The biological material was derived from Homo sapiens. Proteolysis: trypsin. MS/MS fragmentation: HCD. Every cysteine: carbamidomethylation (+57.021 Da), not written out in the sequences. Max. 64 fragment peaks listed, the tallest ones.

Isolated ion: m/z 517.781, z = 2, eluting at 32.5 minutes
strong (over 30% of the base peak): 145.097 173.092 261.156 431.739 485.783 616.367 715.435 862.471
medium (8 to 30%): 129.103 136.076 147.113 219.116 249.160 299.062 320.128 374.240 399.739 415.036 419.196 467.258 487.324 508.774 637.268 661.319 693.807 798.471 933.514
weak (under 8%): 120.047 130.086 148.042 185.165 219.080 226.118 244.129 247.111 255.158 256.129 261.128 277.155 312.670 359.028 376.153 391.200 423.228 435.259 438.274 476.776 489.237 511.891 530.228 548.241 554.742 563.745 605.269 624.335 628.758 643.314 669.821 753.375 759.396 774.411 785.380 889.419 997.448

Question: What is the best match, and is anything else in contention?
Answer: TAM[Oxidation]VELINK, 99%

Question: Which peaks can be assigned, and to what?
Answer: y1-H2O (129.103); y1-NH3 (130.086); a2 (145.097); y1 (147.113); b2 (173.092); internal AM[Oxidation] (219.080); internal M[Oxidation]V-CO (219.116); y2-NH3 (244.129); internal M[Oxidation]V (247.111); b3-CH4SO (256.129); y2 (261.156); b3 (320.128); y3 (374.240); internal M[Oxidation]VE (376.153); a4 (391.200); y7-CH4SO++ (399.739); b4 (419.196); y7-NH3++ (423.228); y7++ (431.739); y8-CH4SO++ (435.259); y8++ (467.258); parent-CH4SO++ (485.783); y4 (487.324); internal M[Oxidation]VEL (489.237); parent-H2O++ (508.774); b5-H2O (530.228); b5 (548.241); y5 (616.367); b6-H2O (643.314); b6 (661.319); y6 (715.435); b7 (774.411); y7-CH4SO (798.471); y7 (862.471); y8 (933.514)

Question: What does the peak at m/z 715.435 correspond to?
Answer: The annotation at m/z 715.435 is y6, which stands for the last 6 residues (VELINK), charge 1+.

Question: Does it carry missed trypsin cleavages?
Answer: Zero.

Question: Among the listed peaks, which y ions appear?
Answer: y1, y2, y3, y4, y5, y6, y7 and y8.

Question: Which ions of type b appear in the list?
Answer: b2, b3, b4, b5, b6 and b7.